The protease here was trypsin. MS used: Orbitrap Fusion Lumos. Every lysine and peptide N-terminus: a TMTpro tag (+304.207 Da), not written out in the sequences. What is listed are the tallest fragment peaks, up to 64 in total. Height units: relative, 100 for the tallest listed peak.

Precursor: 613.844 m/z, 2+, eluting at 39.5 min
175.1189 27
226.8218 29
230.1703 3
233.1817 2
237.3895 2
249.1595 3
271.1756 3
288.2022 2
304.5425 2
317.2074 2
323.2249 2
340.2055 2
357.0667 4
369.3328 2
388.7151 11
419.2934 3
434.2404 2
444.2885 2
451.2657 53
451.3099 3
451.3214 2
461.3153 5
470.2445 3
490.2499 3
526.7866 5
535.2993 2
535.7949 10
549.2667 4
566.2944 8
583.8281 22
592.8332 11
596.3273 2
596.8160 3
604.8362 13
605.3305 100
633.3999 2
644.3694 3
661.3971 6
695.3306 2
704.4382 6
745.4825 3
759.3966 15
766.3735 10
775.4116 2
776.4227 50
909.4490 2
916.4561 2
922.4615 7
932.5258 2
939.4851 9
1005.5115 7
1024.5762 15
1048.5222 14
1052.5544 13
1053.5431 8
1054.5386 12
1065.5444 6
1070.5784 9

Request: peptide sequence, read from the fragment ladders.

The neutral mass calculated from the precursor m/z 613.844 and charge 2+ is 1225.673 Da.

From a start of water plus a proton (19.018), the y ions read from the C-terminal end:
y1 175.1189: +156.1011 = R
y2 288.2022: +113.0833 = L/I
y3 451.2657: +163.0635 = Y
y4 566.2944: +115.0287 = D
y5 695.3306: +129.0362 = E
y6 766.3735: +71.0429 = A
From: last y ion; to: whole peptide (MH+); difference: 460.31 = R with the terminal +304.21

We read the b series from the N-terminus, starting from a proton (1.007):
b1 461.3153: +460.3080 = R with the terminal +304.21
b3 661.3971: +200.0818 = possibly A + E, or C + P (order not shown)
b4 776.4227: +115.0256 = D
b5 939.4851: +163.0624 = Y
Spacing between the final b ion and MH+ minus water: 269.19 = possibly L/I + R (order not shown)

The peptide that matches is RAEDYLR, with a calculated mass of 1225.674 Da. These steps cannot tell L from I.

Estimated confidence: confident
Peak labels: 175.12 y1 | 288.20 y2 | 451.27 y3 | 566.29 y4 | 695.33 y5 | 766.37 y6 | 461.32 b1 | 661.40 b3 | 776.42 b4 | 388.72 b4^2 | 939.49 b5 | 470.24 b5^2 | 526.79 b6^2 | 271.18 y2-NH3 | 434.24 y3-NH3 | 549.27 y4-NH3 | 644.37 b3-NH3 | 759.40 b4-NH3 | 922.46 b5-NH3 | 633.40 a3 | 604.84 parent-H2O^2 | 605.33 parent-NH3^2